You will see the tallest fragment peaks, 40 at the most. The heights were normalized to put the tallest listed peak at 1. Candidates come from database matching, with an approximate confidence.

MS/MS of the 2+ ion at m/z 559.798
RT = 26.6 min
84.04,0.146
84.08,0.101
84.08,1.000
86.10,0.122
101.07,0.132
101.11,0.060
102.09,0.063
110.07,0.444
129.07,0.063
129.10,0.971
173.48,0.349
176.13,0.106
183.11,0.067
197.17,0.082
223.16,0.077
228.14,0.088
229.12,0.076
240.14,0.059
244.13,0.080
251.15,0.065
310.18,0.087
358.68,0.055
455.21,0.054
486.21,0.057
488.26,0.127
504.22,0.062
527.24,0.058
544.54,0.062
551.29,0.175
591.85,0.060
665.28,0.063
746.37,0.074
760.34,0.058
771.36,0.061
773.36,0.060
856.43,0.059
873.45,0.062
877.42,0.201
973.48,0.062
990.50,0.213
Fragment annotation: immonium E-18 = 84.04, immonium K-17 = 84.08, immonium L/I = 86.10, immonium Q = 101.07, a1 = 101.11, y2-18 = 228.14, y2-17 = 229.12, b4 = 488.26, internal MDKE = 504.22, p-17^2 = 551.29, y6 = 746.37, b7-17 = 856.43, b7 = 873.45, y7 = 877.42, y8-17 = 973.48, y8 = 990.50
Putative peptide: KLMDKEQQV - 99%
Modified residues: none
Molecular formula: C47H83N13O16S
Theoretical neutral mass: 1117.5801 Da
Matched intensity: 45%
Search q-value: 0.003
Order taken from the database: K5-Q7, Q8-V9

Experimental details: Sample source (organism): Homo sapiens. Sample conditions: run type: fraction series; strain: SK-N-MC expressing HLA-A*02:01; material: cells; health: Ewing sarcoma; treatment: interferon gamma; dose: 100 IU/mL; time: 24 h; extract: HLA class I peptides (bb7.2 immunoprecipitation); fraction: 10. A protease was not used on the sample before the peptides were measured. For these measurements the instrument was Orbitrap Fusion and fragmentation was done by HCD.